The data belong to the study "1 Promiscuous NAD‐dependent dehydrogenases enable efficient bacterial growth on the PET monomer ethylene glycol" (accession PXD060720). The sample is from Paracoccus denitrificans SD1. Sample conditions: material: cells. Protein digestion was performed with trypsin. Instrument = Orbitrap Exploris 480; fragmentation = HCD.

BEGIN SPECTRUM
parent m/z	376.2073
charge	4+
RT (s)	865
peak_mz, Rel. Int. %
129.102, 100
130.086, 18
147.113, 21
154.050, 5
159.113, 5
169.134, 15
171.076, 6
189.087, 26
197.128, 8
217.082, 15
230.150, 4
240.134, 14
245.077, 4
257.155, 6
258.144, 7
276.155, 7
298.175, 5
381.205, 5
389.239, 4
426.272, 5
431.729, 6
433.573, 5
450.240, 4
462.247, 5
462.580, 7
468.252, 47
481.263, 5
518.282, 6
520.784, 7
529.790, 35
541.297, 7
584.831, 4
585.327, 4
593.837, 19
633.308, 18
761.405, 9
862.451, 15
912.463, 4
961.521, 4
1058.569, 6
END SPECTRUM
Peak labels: 129.102 y1-H2O | 130.086 y1-NH3 | 147.113 y1 | 159.113 a2 | 169.134 int(PV-CO) | 189.087 int(SE-CO) | 197.128 int(PV) | 217.082 int(SE) | 230.150 int(TK) | 245.077 int(DE) | 258.144 y2-H2O | 276.155 y2 | 298.175 int(PVT) | 381.205 y6^2 | 389.239 y3 | 426.272 int(KPVT) | 431.729 y7^2 | 468.252 y12^3 | 481.263 y8^2 | 518.282 y4 | 520.784 y9-H2O^2 | 529.790 y9^2 | 541.297 b5 | 584.831 y10-H2O^2 | 585.327 y10-NH3^2 | 593.837 y10^2 | 633.308 y5 | 761.405 y6 | 862.451 y7 | 961.521 y8 | 1058.569 y9
ID: VSEKPVTKDELEK, 99%
Chemical formula: C65H112N16O24
Theoretical neutral mass: 1500.8035 Da
Error: -2.3 ppm
Backbone bonds with an ion: 11 of 12
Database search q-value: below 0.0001
Protein match: Trigger factor (tig, A1B0F4)
Position in protein: 424-436
Order not fixed by the main ion series: S2-E3